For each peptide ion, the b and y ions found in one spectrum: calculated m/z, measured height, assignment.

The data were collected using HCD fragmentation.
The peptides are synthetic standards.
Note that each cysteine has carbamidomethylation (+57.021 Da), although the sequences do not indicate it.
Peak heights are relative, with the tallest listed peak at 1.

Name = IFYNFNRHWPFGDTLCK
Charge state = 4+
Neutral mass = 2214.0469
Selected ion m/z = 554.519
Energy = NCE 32
147.1128 -- 0.43 <y1>
261.1598 -- 0.24 <b2>
307.1435 -- 0.46 <y2>
347.1654 -- 0.03 <y6^2>
420.2275 -- 0.12 <y3>
424.2231 -- 0.03 <b3>
469.2260 -- 0.56 <y8^2>
521.2752 -- 0.23 <y4>
527.2579 -- 0.03 <b12^3>
546.7723 -- 0.12 <b8^2>
562.2657 -- 0.09 <y9^2>
597.9510 -- 0.05 <y14^3>
599.2828 -- 0.04 <b14^3>
636.3021 -- 0.09 <y5>
639.8120 -- 0.03 <b9^2>
652.3054 -- 0.58 <y15^3>
693.3236 -- 0.42 <y6>
701.3282 -- 0.56 <y16^3>
708.8457 -- 0.03 <y11^2>
765.8672 -- 0.08 <y12^2>
839.4014 -- 0.16 <y13^2>
840.3920 -- 0.32 <y7>
847.8968 -- 0.04 <b13^2>
896.4229 -- 0.23 <y14^2>
898.4206 -- 0.05 <b14^2>
937.4448 -- 1.00 <y8>
977.9545 -- 0.07 <y15^2>
1092.5374 -- 0.04 <b8>
1123.5240 -- 0.03 <y9>

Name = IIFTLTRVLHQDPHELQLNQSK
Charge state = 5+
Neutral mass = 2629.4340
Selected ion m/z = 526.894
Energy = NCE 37
147.1128 -- 0.55 <y1>
227.1754 -- 0.37 <b2>
234.1448 -- 0.36 <y2>
362.2034 -- 0.17 <y3>
476.2463 -- 0.45 <y4>
548.7909 -- 0.73 <y9^2>
589.3304 -- 0.45 <y5>
597.3173 -- 1.00 <y10^2>
717.3890 -- 0.30 <y6>
719.3906 -- 0.17 <y18^3>
719.4142 -- 0.17 <b12^2>
753.0731 -- 0.14 <y19^3>
830.4730 -- 0.39 <y7>
959.5156 -- 0.47 <y8>
1193.6273 -- 0.09 <y10>

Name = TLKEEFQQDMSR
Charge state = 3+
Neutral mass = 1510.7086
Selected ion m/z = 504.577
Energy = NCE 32
175.1190 -- 0.43 <y1>
215.1390 -- 0.43 <b2>
262.1510 -- 0.33 <y2>
301.1632 -- 0.05 <b5^2>
343.2340 -- 0.04 <b3>
374.6974 -- 0.06 <b6^2>
393.1915 -- 0.77 <y3>
472.2766 -- 0.15 <b4>
508.2184 -- 1.00 <y4>
560.2695 -- 0.05 <b9^2>
601.3192 -- 0.39 <b5>
636.2770 -- 0.99 <y5>
649.2957 -- 0.35 <y10^2>
764.3356 -- 0.19 <y6>
1040.4465 -- 0.08 <y8>
1169.4891 -- 0.09 <y9>

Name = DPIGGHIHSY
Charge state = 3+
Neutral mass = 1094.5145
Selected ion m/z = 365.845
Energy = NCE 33
182.0812 -- 1.00 <y1>
213.0870 -- 0.11 <b2>
269.1132 -- 0.33 <y2>
328.6612 -- 0.11 <y5^2>
385.6826 -- 0.40 <y7^2>
406.1721 -- 0.35 <y3>
442.2247 -- 0.16 <y8^2>
519.2562 -- 0.16 <y4>
577.2729 -- 0.12 <b6>
770.3580 -- 0.24 <y7>

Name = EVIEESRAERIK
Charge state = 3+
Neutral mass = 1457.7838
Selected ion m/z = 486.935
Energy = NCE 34
147.1128 -- 0.04 <y1>
229.1183 -- 0.06 <b2>
416.2980 -- 0.02 <y3>
430.2591 -- 0.19 <y7^2>
494.7803 -- 0.32 <y8^2>
559.3016 -- 1.00 <y9^2>
615.8437 -- 0.96 <y10^2>
665.3779 -- 0.03 <y11^2>

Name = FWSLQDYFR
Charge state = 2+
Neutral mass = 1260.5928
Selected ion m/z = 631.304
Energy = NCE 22
175.1190 -- 0.03 <y1>
322.1874 -- 0.04 <y2>
334.1550 -- 0.56 <b2>
364.6718 -- 0.01 <y5^2>
421.1870 -- 0.09 <b3>
464.7298 -- 0.02 <y7^2>
485.2507 -- 0.05 <y3>
534.2711 -- 0.02 <b4>
557.7695 -- 0.12 <y8^2>
600.2776 -- 0.11 <y4>
662.3297 -- 0.02 <b5>
728.3362 -- 0.20 <y5>
777.3566 -- 0.01 <b6>
841.4203 -- 0.14 <y6>
928.4523 -- 1.00 <y7>
940.4199 -- 0.01 <b7>
1087.4884 -- 0.01 <b8>
1114.5316 -- 0.04 <y8>

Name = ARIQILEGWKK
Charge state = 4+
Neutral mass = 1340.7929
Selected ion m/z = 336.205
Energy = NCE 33
147.1128 -- 0.47 <y1>
228.1455 -- 1.00 <b2>
235.1477 -- 0.05 <b4^2>
275.2078 -- 0.42 <y2>
341.2296 -- 0.22 <b3>
461.2871 -- 0.08 <y3>
469.2881 -- 0.43 <b4>
518.3085 -- 0.53 <y4>
647.3511 -- 0.41 <y5>
760.4352 -- 0.25 <y6>

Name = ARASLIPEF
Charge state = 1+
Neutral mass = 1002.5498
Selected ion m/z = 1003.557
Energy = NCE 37
228.1455 -- 0.47 <b2>
299.1826 -- 0.14 <b3>
386.2146 -- 0.32 <b4>
392.1816 -- 1.00 <y3>
499.2987 -- 0.88 <b5>
612.3828 -- 0.66 <b6>
838.4781 -- 0.43 <b8>

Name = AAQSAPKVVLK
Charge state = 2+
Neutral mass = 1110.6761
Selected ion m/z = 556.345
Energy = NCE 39
143.0815 -- 0.59 <b2>
147.1128 -- 0.74 <y1>
260.1969 -- 0.44 <y2>
271.1401 -- 0.21 <b3>
342.2444 -- 0.16 <y6^2>
358.1721 -- 0.14 <b4>
359.2653 -- 0.31 <y3>
377.7629 -- 0.05 <y7^2>
421.2789 -- 0.04 <y8^2>
429.2092 -- 0.07 <b5>
458.3337 -- 0.33 <y4>
483.2926 -- 0.43 <b10^2>
485.3082 -- 0.04 <y9^2>
520.8268 -- 0.07 <y10^2>
586.4286 -- 0.09 <y5>
654.3569 -- 0.04 <b7>
683.4814 -- 1.00 <y6>
753.4254 -- 0.22 <b8>
754.5186 -- 0.31 <y7>
841.5505 -- 0.67 <y8>
852.4938 -- 0.12 <b9>
969.6091 -- 0.09 <y9>
1040.6462 -- 0.02 <y10>

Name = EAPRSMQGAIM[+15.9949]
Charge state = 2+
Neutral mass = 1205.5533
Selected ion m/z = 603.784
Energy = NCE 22
166.0532 -- 1.00 <y1>
201.0870 -- 0.05 <b2>
279.1373 -- 0.53 <y2>
350.1744 -- 0.05 <y3>
407.1959 -- 0.16 <y4>
429.2003 -- 0.02 <b8^2>
454.2408 -- 0.03 <b4>
464.7189 -- 0.22 <b9^2>
503.7440 -- 0.42 <y9^2>
521.2609 -- 0.13 <b10^2>
535.2545 -- 0.06 <y5>
539.2626 -- 0.02 <y10^2>
541.2729 -- 0.01 <b5>
666.2949 -- 0.01 <y6>
672.3134 -- 0.07 <b6>
753.3270 -- 0.02 <y7>
800.3719 -- 0.17 <b7>
857.3934 -- 0.06 <b8>
909.4281 -- 0.01 <y8>
928.4305 -- 0.59 <b9>
1006.4808 -- 0.12 <y9>
1041.5146 -- 0.82 <b10>

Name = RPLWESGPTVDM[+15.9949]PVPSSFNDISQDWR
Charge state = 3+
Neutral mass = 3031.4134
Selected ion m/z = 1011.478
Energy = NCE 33
175.1190 -- 0.07 <y1>
254.1611 -- 0.07 <b2>
361.1983 -- 0.80 <y2>
367.2452 -- 0.06 <b3>
462.2403 -- 0.02 <b8^2>
476.2252 -- 0.06 <y3>
512.7642 -- 0.08 <b9^2>
562.2984 -- 0.03 <b10^2>
604.2838 -- 0.04 <y4>
619.8118 -- 0.25 <b11^2>
682.3671 -- 0.13 <b5>
691.3158 -- 0.18 <y5>
693.3295 -- 0.15 <b12^2>
726.3311 -- 0.17 <y12^2>
741.8559 -- 0.01 <b13^2>
769.3992 -- 0.09 <b6>
791.3901 -- 0.02 <b14^2>
804.3999 -- 0.21 <y6>
826.4206 -- 0.16 <b7>
919.4268 -- 0.06 <y7>
1024.5210 -- 0.14 <b9>
1033.4697 -- 0.09 <y8>
1123.5895 -- 0.14 <b10>
1180.5382 -- 0.06 <y9>
1238.6165 -- 0.37 <b11>
1267.5702 -- 0.09 <y10>
1354.6022 -- 0.06 <y11>
1385.6519 -- 0.26 <b12>
1451.6550 -- 1.00 <y12>
1550.7234 -- 0.02 <y13>
1581.7729 -- 0.05 <b14>
1647.7761 -- 0.06 <y14>

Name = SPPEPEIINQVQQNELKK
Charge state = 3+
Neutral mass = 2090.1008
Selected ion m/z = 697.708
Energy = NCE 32
147.1128 -- 0.10 <y1>
185.0921 -- 0.53 <b2>
275.2078 -- 0.11 <y2>
282.1448 -- 0.08 <b3>
388.2918 -- 0.09 <y3>
411.1874 -- 0.13 <b4>
444.2509 -- 0.03 <y7^2>
493.7851 -- 0.02 <y8^2>
517.3344 -- 0.04 <y4>
614.8359 -- 0.06 <y10^2>
631.3774 -- 0.09 <y5>
637.2828 -- 0.04 <b6>
671.3779 -- 0.05 <y11^2>
727.9199 -- 0.07 <y12^2>
750.3668 -- 0.13 <b7>
759.4359 -- 0.15 <y6>
792.4412 -- 0.02 <y13^2>
840.9676 -- 1.00 <y14^2>
863.4509 -- 0.06 <b8>
887.4945 -- 0.31 <y7>
905.4889 -- 0.08 <y15^2>
954.0153 -- 0.59 <y16^2>
977.4938 -- 0.02 <b9>
986.5629 -- 0.21 <y8>
1002.5416 -- 0.02 <y17^2>
1105.5524 -- 0.02 <b10>
1114.6215 -- 0.08 <y9>
1228.6644 -- 0.28 <y10>
1341.7485 -- 0.16 <y11>
1454.8325 -- 0.03 <y12>
1680.9279 -- 0.05 <y14>

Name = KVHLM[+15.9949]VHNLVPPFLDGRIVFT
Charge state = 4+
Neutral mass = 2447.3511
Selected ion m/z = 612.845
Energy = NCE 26
120.0655 -- 0.36 <y1>
267.1339 -- 0.24 <y2>
396.5621 -- 0.07 <b10^3>
428.9130 -- 0.21 <b11^3>
460.7636 -- 0.06 <y8^2>
488.2633 -- 0.09 <b8^2>
544.8053 -- 0.22 <b9^2>
586.3237 -- 0.06 <b15^3>
594.3395 -- 1.00 <b10^2>
631.3506 -- 0.09 <y11^2>
642.8659 -- 0.13 <b11^2>
692.4090 -- 0.08 <y6>
728.0821 -- 0.35 <b19^3>
764.9265 -- 0.27 <b13^2>
777.1049 -- 0.10 <b20^3>
807.4359 -- 0.31 <y7>
920.5200 -- 0.09 <y8>
1187.6718 -- 0.21 <b10>

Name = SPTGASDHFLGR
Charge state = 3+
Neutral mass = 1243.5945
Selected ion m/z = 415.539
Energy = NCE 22
175.1190 -- 0.01 <y1>
185.0921 -- 0.22 <b2>
232.1404 -- 0.03 <y2>
246.6501 -- 0.01 <y4^2>
286.1397 -- 0.03 <b3>
315.1795 -- 0.06 <y5^2>
343.1612 -- 0.01 <b4>
345.2245 -- 0.08 <y3>
372.6930 -- 0.01 <y6^2>
377.1617 -- 0.04 <b8^2>
414.1983 -- 0.01 <b5>
416.2090 -- 0.30 <y7^2>
450.6960 -- 0.01 <b9^2>
451.7276 -- 0.12 <y8^2>
480.2383 -- 0.62 <y9^2>
492.2929 -- 0.11 <y4>
501.2303 -- 0.01 <b6>
507.2380 -- 0.01 <b10^2>
530.7621 -- 1.00 <y10^2>
535.7487 -- 0.09 <b11^2>
579.2885 -- 0.08 <y11^2>
616.2573 -- 0.01 <b7>
629.3518 -- 0.02 <y5>
744.3787 -- 0.01 <y6>
753.3162 -- 0.01 <b8>
831.4108 -- 0.02 <y7>
902.4479 -- 0.01 <y8>
959.4694 -- 0.01 <y9>
1060.5171 -- 0.01 <y10>